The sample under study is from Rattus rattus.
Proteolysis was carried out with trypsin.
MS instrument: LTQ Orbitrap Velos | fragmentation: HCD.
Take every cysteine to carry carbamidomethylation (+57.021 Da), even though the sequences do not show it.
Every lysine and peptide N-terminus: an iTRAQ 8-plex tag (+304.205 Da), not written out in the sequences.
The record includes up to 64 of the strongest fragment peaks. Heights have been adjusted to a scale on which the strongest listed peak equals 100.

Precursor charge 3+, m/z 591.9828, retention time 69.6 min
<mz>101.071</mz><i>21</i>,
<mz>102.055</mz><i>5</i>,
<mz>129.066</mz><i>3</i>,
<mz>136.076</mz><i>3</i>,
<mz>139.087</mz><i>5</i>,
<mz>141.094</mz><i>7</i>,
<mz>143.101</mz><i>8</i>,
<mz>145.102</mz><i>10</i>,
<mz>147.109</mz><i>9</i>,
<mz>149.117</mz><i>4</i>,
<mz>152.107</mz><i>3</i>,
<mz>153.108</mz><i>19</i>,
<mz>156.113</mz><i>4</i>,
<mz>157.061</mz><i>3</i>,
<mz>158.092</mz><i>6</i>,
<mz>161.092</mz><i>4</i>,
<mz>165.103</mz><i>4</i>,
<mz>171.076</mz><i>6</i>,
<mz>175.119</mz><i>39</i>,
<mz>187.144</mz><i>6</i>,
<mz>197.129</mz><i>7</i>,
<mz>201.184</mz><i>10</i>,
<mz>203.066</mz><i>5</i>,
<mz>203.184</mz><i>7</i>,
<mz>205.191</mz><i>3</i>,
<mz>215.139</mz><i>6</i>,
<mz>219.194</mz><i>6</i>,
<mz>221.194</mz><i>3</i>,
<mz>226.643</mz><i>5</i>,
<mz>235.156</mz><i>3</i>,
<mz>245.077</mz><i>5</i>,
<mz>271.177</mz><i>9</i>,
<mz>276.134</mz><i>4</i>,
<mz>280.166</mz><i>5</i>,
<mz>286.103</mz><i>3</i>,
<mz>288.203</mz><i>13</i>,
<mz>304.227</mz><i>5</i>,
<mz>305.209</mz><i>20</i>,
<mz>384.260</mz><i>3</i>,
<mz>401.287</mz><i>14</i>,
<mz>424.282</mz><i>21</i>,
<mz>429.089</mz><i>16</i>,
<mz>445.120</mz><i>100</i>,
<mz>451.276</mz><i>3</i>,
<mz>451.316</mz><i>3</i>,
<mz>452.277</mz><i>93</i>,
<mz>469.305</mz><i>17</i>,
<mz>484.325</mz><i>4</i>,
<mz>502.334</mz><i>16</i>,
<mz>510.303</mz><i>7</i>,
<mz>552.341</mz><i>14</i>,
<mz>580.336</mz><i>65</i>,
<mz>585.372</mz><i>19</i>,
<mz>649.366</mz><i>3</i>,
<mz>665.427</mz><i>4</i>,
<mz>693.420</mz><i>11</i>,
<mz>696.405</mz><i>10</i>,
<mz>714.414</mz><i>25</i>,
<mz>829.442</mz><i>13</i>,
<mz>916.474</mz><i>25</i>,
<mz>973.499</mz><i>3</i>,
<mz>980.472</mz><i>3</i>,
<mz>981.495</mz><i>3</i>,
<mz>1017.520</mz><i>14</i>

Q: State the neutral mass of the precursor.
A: 1772.927 Da, which is the difference m/z − 1.00728 multiplied by 3.

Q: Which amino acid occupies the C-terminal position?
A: Residue: arginine (R).

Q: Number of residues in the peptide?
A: It has 12 residues.

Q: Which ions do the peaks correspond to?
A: {"Imm-Q": 101.071, "Imm-E": 102.055, "y1-NH3+": 158.092, "y1+": 175.119, "y2-NH3+": 271.177, "y2+": 288.203, "cleaved tag": 305.209, "y3-NH3+": 384.260, "y3+": 401.287, "a1+": 424.282, "b1+": 452.277, "y4-H2O+": 484.325, "y4+": 502.334, "a2+": 552.341, "b2+": 580.336, "y5-CH4SO+": 585.372, "y5+": 649.366, "a3+": 665.427, "b3+": 693.420, "y6-CH4SO+": 714.414, "y7-CH4SO+": 829.442, "y8-CH4SO+": 916.474, "y8+": 980.472, "y9-CH4SO+": 1017.520}

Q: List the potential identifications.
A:
1. FQLTSDEM(ox)TLLR, 0.99

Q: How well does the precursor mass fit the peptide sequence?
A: The calculated m/z comes out at 591.9835, for an error of -1.1 ppm.